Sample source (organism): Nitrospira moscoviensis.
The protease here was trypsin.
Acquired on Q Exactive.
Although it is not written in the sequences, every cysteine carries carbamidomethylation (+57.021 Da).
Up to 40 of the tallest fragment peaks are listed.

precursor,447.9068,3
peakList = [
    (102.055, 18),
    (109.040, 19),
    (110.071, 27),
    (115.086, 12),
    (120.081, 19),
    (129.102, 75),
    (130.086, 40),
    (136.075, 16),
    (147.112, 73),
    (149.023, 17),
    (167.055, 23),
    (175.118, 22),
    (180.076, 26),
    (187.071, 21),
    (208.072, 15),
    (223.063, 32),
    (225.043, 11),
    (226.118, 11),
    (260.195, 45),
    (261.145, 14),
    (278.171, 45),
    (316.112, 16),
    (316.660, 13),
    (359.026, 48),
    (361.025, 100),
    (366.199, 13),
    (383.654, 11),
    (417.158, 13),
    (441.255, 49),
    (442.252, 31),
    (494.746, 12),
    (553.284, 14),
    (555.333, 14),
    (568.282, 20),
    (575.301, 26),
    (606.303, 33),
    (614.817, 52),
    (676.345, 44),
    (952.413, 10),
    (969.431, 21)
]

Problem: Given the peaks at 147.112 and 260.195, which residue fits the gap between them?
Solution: Gap 113.083: leucine or isoleucine (L/I), residue mass 113.084.

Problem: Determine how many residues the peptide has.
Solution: 12 residues long.

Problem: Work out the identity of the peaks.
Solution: 147.112 y1, 260.195 y2, 575.301 y5, 676.345 y6, 614.817 y11++, 441.255 b4, 129.102 y1-H2O, 130.086 y1-NH3, 606.303 y11-NH3++, 261.145 b5-NH3++, 316.112 int. GEE, 417.158 int. TGEE, 102.055 imm(E)

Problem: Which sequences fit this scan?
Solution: IGRNPQTGEEIK (very strong)

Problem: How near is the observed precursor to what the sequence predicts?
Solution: That is an error of -4.7 ppm, since the calculated m/z is 447.9089.

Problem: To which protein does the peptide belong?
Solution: Viral histone-like protein (hupB, A0A0K2GIF8), residues 61 to 72.

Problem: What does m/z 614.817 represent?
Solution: For m/z 614.817, the assignment is y11++: the last 11 residues (GRNPQTGEEIK), charge 2+.

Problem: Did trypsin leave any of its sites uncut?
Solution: The enzyme failed to cut after R3, giving a count of 1.